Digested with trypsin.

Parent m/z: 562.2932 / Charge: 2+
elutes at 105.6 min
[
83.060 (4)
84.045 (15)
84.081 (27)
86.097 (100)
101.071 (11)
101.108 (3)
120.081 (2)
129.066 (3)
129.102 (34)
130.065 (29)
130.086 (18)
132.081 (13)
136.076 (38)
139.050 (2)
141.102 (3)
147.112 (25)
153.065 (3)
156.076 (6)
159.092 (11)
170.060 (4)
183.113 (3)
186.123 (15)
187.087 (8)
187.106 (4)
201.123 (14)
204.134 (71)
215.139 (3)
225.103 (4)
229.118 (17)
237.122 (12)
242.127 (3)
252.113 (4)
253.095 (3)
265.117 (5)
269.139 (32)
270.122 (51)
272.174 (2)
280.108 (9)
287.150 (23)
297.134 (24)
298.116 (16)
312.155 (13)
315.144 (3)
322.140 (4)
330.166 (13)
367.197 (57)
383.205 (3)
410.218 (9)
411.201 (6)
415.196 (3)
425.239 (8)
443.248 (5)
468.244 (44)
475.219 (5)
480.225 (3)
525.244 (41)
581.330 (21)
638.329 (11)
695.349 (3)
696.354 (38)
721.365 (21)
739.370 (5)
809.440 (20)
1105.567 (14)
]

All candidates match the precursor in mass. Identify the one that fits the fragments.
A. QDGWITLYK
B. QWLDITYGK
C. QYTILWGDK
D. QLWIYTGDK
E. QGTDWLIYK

QWLDITYGK, listed as B. Looking at matched b and y ions, we get 1 for A, 8 for B, 1 for C, 2 for D and 1 for E.

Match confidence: 99%
Ions assigned: {"y1": 147.112, "y2": 204.134, "y3": 367.197, "y4": 468.244, "y5": 581.330, "y6": 696.354, "y7": 809.440, "b2": 315.144, "y1-H2O": 129.102, "y1-NH3": 130.086, "y2-H2O": 186.123, "y2-NH3": 187.106, "b2-H2O": 297.134, "b2-NH3": 298.116, "b3-H2O": 410.218, "b3-NH3": 411.201, "b4-H2O": 525.244, "b5-H2O": 638.329, "b6-H2O": 739.370, "a1": 101.071, "a2": 287.150, "LD-CO internal": 201.123, "IT internal": 215.139, "LD internal": 229.118, "TY-CO internal": 237.122, "TY internal": 265.117, "DIT-H2O internal": 312.155, "TYG internal": 322.140, "DIT internal": 330.166, "WLD internal": 415.196, "LDIT internal": 443.248, "Imm-Q-NH3": 84.045, "Imm-K-NH3": 84.081, "Imm-L/I": 86.097, "Imm-K": 101.108, "Imm-Y": 136.076, "Imm-W": 159.092}